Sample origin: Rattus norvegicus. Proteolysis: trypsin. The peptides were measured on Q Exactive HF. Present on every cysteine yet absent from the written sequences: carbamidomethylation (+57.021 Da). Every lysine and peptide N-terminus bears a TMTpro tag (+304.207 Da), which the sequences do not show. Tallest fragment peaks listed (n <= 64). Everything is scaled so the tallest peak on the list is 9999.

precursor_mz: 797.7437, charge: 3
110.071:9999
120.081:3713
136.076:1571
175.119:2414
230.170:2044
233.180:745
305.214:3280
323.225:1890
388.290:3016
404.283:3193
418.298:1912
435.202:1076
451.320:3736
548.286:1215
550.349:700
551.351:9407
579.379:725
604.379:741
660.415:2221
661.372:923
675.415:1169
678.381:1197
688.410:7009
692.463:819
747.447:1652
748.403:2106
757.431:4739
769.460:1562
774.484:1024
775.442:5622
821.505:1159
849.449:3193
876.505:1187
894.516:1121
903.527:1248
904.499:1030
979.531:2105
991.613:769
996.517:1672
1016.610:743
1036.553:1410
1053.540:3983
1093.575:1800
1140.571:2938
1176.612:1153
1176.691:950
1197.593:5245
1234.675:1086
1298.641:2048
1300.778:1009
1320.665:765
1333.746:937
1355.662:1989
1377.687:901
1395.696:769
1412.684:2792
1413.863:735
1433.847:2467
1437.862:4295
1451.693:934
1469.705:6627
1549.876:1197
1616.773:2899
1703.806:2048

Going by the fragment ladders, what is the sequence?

The 3+ precursor ion, m/z 797.7437, has neutral mass 2390.209 Da.

y ions, from the C-terminus, starting at water plus a proton (19.018):
y1 175.119: +156.101 = R
y3 435.202: +260.083 = a gap, perhaps E + M
y4 548.286: +113.084 = L/I
y5 661.372: +113.086 = L/I
y6 748.403: +87.031 = S
y7 849.449: +101.046 = T
y8 996.517: +147.068 = F
y9 1053.540: +57.023 = G
y10 1140.571: +87.031 = S
y11 1197.593: +57.022 = G
y12 1298.641: +101.048 = T
y13 1355.662: +57.021 = G
y14 1412.684: +57.022 = G
y15 1469.705: +57.021 = G
y16 1616.773: +147.068 = F
y17 1703.806: +87.033 = S
Final y -> MH+: 687.41 = a gap, left open

The b series is read from the N-terminus and starts from a proton (1.007):
b1 404.283: +403.276 = V with the terminal +304.21
b2 551.351: +147.068 = F
b3 688.410: +137.059 = H
b4 775.442: +87.032 = S
b6 979.531: +204.089 = a gap, perhaps F + G
b7 1036.553: +57.022 = G
b8 1093.575: +57.022 = G
b(n) 1395.696: +302.121 = a gap, left open

Sequence with mass gaps: VFHSFGGGTGSGFTSLL[260.083]R. L stands for leucine or isoleucine, which have the same mass.

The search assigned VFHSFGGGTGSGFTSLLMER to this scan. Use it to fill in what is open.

260.083: ME, 260.083 by calculation
Its calculated mass is 2390.201 Da, and the precursor gives 2390.209.

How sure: 0.99
Marked peaks: {"y1": 175.119, "y3": 435.202, "y4": 548.286, "y5": 661.372, "y6": 748.403, "y7": 849.449, "y8": 996.517, "y9": 1053.540, "y10": 1140.571, "y11": 1197.593, "y12": 1298.641, "y13": 1355.662, "y14": 1412.684, "y15": 1469.705, "y16": 1616.773, "y17": 1703.806, "b1": 404.283, "b2": 551.351, "b3": 688.410, "b4": 775.442, "b6": 979.531, "b7": 1036.553, "b8": 1093.575, "b12": 1395.696, "y15-H2O": 1451.693, "b4-H2O": 757.431, "b5-H2O": 904.499, "b9-H2O": 1176.612, "b11-H2O": 1320.665, "b12-H2O": 1377.687, "a3": 660.415, "a4": 747.447, "H immonium": 110.071, "F immonium": 120.081, "whole tag": 305.214}